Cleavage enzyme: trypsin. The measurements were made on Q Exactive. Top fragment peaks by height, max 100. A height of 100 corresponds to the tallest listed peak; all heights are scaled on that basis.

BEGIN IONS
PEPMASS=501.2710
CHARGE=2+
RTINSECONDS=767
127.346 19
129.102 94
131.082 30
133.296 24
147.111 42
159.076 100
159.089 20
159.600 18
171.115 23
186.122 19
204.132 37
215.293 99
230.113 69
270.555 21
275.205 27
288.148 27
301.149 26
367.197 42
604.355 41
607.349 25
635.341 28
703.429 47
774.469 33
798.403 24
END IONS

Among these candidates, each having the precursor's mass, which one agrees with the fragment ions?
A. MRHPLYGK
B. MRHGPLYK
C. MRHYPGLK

MRHPLYGK, option A. b and y ion matches: 6 for A, 2 for B and 2 for C.

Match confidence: 99%
Annotation: 129.102 [y1-18] | 367.197 [y3] | 147.111 [y1] | 204.132 [y2] | 635.341 [b5] | 288.148 [b2] | 607.349 [a5] | 798.403 [b6] | 186.122 [y2-18]